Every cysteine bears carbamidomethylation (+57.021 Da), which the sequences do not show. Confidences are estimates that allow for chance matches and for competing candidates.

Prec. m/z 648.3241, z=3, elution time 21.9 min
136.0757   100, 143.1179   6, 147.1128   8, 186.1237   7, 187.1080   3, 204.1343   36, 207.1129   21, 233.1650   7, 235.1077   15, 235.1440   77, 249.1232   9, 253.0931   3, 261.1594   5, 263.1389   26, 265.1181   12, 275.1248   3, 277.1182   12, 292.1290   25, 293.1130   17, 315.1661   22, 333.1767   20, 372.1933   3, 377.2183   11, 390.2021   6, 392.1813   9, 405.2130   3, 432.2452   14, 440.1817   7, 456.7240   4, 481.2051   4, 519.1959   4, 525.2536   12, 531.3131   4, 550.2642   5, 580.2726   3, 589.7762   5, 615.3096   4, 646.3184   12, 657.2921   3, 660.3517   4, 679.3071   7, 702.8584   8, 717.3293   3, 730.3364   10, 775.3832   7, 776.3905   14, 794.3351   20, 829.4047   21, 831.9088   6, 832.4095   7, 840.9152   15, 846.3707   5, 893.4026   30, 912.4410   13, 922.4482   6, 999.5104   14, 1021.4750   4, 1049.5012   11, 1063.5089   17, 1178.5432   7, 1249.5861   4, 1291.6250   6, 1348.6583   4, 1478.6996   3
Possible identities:
1. VYEFILEHHDEVVEGK - very high
Modified residues: none
Monoisotopic mass: 1941.9472 Da
Bonds covered: 15 of 15
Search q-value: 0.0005
Protein match: SEC-C motif domain protein (Cthe_0060, A3DBH2)
Location: 37-52
Species: Acetivibrio thermocellus
Observed mass: 1941.950 Da
Order not shown by the fragments: none
Peaks accounted for: 136.0757 Imm-Y; 147.1128 y1; 186.1237 y2-18; 187.1080 y2-17; 204.1343 y2; 233.1650 internal FI-28; 235.1440 a2; 249.1232 internal EF-28; 253.0931 internal HD; 261.1594 internal FI; 263.1389 b2; 265.1181 internal YE-28; 275.1248 internal HH; 277.1182 internal EF; 293.1130 internal YE; 315.1661 y3-18; 333.1767 y3; 372.1933 internal EFI-18; 390.2021 internal EFI; 392.1813 b3; 432.2452 y4; 440.1817 internal YEF; 456.7240 y8^2; 481.2051 internal HDEV; 519.1959 internal EHHD; 525.2536 y9^2; 531.3131 y5; 589.7762 y10^2; 646.3184 y11^2; 660.3517 y6; 702.8584 y12^2; 775.3832 y7; 776.3905 y13^2; 831.9088 y14-18^2; 832.4095 y14-17^2; 840.9152 y14^2; 912.4410 y8; 922.4482 y15^2; 1049.5012 y9; 1178.5432 y10; 1291.6250 y11
Probable co-eluting peptide: AYGIVDEVM(ox)ER (2+, m/z 649.31): 235.1077 b2; 292.1290 b3; 405.2130 b4; 550.2642 y4; 679.3071 y5; 794.3351 y6; 893.4026 y7; 1063.5089 y9

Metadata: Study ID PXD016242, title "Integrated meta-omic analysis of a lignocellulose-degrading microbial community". Sample conditions: organism: SEM1b microbial consortium (Ruminiclostridium thermocellum, Coprothermobacter proteolyticus, Methanothermobacter thermautotrophicus and others); material: cells from culture; medium: spruce cellulose medium; time: 13 h. The protease used was trypsin. Acquisition: HCD on Q Exactive.